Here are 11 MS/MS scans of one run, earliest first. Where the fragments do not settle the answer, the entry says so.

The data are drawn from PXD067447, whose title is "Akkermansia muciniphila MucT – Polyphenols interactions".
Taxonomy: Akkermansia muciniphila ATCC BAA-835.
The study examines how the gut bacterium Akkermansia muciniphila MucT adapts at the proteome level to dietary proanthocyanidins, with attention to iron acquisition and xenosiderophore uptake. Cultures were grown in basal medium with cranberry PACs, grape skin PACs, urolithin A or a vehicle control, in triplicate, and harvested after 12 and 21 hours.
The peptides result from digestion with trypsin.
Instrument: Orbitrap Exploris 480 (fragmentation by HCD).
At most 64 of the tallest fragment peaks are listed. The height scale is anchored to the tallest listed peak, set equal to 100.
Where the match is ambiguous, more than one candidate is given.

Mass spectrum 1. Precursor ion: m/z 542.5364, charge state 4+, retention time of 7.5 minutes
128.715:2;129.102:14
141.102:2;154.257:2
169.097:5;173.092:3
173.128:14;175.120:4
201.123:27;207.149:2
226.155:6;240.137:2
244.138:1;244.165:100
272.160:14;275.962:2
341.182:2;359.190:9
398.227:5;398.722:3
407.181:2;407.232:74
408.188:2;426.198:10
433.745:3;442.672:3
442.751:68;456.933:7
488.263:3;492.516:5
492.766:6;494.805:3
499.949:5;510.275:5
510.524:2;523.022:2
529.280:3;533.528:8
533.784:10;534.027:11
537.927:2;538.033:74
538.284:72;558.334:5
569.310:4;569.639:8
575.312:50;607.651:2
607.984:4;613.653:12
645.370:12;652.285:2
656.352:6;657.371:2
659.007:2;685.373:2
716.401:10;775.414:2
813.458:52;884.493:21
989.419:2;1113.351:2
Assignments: nothing assigned
Proposed peptide: unidentified
A peptide near this m/z would explain some peaks: TVAPASASRPK/2 at m/z 542.81, with b2 201.12, y2 244.17, b3 272.16, y5 558.33, y6 645.37, y7 716.40, y8 813.46, y9 884.49

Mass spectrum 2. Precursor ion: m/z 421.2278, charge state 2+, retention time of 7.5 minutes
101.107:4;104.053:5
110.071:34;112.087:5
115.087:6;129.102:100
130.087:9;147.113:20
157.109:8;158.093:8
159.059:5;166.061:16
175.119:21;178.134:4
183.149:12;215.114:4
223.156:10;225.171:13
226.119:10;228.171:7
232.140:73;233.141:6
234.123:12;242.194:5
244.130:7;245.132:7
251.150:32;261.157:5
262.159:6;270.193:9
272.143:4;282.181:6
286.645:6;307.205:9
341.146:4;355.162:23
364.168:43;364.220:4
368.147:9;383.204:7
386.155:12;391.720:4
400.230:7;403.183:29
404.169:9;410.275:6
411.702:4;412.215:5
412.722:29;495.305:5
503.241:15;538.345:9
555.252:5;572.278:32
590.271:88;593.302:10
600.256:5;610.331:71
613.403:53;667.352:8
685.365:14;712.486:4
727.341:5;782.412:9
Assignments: nothing assigned
Proposed peptide: no peptide assigned
A peptide near this m/z would explain some peaks: RIPQDGR/2 at m/z 421.24, with y1 175.12, y2 232.14, b2 270.19, b4 495.31, y5 572.28, b5 610.33, b6 667.35, y6 685.37

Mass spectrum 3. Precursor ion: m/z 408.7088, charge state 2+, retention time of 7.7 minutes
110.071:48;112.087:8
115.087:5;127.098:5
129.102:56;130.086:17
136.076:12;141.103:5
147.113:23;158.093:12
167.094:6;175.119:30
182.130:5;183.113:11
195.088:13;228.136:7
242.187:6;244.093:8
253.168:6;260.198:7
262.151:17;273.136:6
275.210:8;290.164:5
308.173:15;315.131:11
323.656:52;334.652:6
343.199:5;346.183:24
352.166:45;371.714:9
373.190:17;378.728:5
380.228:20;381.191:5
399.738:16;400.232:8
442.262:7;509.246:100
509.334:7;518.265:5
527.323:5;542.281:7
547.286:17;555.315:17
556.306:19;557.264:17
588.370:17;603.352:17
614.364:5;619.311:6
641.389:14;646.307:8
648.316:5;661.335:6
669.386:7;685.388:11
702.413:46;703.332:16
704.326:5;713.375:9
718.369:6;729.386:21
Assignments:
y1	175.12
y3	346.18
y4	509.25
y5	646.31
y5 2+	323.66
y6	703.33
y6 2+	352.17
b3	308.17
y1-NH3	158.09
b3-H2O	290.16
imm. H	110.07
imm. R-NH3	112.09
imm. Y	136.08
Proposed peptide: LGHYGNR
Probability correct: 0.90
Modifications: none
Share of listed intensity explained: 39%

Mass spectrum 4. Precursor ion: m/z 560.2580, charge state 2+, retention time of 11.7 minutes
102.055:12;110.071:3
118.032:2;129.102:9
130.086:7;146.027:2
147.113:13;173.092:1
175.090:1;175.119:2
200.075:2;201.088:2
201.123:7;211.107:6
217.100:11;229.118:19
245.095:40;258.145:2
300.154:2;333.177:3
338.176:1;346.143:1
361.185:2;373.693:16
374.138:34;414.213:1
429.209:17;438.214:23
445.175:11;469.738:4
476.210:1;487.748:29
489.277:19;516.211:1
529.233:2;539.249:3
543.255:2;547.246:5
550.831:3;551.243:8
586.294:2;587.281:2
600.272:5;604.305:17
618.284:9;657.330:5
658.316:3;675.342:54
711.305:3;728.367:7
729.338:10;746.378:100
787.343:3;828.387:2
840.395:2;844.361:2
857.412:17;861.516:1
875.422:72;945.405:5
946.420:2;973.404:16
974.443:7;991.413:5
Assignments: nothing assigned
Proposed peptide: none found

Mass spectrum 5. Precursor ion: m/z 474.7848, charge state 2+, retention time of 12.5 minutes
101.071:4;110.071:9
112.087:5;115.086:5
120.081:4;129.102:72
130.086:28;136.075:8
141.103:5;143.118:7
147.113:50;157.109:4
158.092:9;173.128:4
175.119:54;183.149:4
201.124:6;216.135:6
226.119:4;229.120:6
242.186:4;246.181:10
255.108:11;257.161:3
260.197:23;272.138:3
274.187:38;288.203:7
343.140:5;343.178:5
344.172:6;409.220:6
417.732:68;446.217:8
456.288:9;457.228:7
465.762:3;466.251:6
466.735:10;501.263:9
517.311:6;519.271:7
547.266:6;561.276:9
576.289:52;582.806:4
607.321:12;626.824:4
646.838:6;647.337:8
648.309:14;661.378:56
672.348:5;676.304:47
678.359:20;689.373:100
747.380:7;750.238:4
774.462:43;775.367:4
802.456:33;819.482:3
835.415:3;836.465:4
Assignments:
y1	147.11
y2	260.20
b5	519.27
b6	576.29
b7	689.37
b8	802.46
y1-H2O	129.10
y1-NH3	130.09
y2-H2O	242.19
b7-NH3	672.35
a7	661.38
a8	774.46
imm. R-NH3	112.09
imm. Y	136.08
Proposed peptide: RYAGAGIIK
Probability correct: 0.80
Probably co-isolated: DRAGFEVR/2 at m/z 475.25, with y1 175.12, y2 274.19, b5 547.27, y5 607.32, b6 676.30, y6 678.36

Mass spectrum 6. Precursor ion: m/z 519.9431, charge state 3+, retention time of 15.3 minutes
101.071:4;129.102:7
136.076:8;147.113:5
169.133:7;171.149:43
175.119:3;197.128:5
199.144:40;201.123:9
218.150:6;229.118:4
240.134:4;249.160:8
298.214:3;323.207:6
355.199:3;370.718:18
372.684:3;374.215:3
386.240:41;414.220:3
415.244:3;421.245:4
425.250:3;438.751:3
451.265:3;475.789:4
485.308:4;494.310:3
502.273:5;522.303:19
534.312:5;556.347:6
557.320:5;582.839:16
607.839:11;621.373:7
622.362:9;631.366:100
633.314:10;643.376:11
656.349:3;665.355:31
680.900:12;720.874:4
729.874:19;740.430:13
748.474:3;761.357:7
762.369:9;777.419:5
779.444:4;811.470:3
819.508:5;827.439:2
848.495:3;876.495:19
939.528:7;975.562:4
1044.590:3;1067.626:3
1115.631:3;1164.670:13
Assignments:
y1	175.12
y8 2+	475.79
y9 2+	557.32
y10 2+	607.84
y11 2+	665.36
y12 2+	729.87
b2	229.12
y11-H2O 2+	656.35
y12-H2O 2+	720.87
a2	201.12
imm. Y	136.08
Proposed peptide: VEDTYGVHRVNLR
Probability correct: 0.90
Modifications: none
Share of listed intensity explained: 16%
Probably co-isolated: VVVPPKGAAPSAVPAAK/3 at m/z 520.32, with y1 147.11, b2 199.14, y2 218.15, b3 298.21, y4 386.24, y5 485.31, y6 556.35, y7 643.38, y8 740.43, b8 748.47, y9 811.47, b9 819.51, y11 939.53, y12 1067.63, y13 1164.67

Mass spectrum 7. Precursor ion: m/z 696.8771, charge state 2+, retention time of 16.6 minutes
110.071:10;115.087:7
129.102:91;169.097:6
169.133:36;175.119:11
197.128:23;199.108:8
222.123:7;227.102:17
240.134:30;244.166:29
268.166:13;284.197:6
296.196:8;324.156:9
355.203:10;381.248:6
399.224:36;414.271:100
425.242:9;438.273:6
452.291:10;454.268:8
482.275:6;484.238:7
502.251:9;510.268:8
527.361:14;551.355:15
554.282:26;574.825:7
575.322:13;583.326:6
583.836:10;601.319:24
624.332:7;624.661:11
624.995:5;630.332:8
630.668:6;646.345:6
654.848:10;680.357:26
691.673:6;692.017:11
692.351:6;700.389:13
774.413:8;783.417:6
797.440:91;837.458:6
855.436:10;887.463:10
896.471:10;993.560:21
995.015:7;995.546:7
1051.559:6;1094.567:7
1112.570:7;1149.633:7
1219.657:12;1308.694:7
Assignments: nothing assigned
Proposed peptide: no reliable match
A peptide near this m/z would explain some peaks: EKGGGVKAQQEPVKEPEPVPVVEEPK/4 at m/z 696.88, with y2 244.17, y4 502.25, y5 601.32, y6 700.39, y7 797.44, y9 993.56, b11 1112.57, y11 1219.66, b13 1308.69

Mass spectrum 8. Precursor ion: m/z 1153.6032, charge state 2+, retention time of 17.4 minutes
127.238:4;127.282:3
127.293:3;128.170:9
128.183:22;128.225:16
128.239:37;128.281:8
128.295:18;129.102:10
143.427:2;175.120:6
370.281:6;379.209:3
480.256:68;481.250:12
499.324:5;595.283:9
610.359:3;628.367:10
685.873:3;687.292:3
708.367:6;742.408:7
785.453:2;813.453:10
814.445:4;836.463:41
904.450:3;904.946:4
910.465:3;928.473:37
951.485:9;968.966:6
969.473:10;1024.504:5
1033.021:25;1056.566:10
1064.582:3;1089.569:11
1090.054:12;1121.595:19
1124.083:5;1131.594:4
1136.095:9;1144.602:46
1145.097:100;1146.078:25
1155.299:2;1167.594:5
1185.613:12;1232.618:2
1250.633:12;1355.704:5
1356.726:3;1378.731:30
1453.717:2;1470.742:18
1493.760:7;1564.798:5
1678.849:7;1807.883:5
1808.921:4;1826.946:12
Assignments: nothing assigned
Proposed peptide: unidentified

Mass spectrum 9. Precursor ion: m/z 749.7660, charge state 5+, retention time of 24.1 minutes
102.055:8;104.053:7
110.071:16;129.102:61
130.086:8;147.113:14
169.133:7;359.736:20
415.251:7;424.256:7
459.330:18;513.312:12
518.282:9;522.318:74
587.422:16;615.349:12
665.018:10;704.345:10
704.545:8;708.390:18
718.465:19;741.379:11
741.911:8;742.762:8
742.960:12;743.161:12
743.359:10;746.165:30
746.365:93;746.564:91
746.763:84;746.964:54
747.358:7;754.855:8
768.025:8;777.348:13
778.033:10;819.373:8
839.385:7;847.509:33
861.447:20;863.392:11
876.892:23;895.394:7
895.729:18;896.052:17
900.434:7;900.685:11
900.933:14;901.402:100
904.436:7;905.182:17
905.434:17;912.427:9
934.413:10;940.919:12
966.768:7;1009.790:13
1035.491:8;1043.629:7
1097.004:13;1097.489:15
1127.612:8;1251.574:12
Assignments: nothing assigned
Proposed peptide: no confident match

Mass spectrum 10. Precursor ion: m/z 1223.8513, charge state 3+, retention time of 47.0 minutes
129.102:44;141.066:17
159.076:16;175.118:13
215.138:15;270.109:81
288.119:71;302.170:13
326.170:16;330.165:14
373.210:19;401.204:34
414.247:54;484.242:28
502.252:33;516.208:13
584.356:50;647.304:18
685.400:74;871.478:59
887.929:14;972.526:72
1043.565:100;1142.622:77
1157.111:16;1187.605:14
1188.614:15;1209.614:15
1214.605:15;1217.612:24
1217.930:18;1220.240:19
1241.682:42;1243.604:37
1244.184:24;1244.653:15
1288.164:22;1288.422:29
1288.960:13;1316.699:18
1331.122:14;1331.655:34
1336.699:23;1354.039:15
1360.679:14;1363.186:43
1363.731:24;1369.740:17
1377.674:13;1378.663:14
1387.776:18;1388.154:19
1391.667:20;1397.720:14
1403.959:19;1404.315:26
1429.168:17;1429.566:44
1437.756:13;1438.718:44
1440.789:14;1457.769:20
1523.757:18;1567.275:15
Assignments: nothing assigned
Proposed peptide: unknown

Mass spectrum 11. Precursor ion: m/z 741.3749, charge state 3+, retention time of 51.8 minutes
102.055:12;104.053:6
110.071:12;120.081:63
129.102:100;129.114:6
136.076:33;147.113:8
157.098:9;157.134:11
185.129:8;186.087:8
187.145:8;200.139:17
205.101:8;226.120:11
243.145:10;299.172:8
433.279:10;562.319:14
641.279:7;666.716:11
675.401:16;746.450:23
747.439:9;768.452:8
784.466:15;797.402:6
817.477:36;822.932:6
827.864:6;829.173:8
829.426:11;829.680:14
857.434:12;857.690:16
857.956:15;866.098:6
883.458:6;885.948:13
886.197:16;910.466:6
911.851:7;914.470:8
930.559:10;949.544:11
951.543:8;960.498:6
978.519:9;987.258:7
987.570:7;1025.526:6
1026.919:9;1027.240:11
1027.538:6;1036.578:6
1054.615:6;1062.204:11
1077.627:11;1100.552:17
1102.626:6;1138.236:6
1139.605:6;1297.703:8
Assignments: nothing assigned
Proposed peptide: unidentified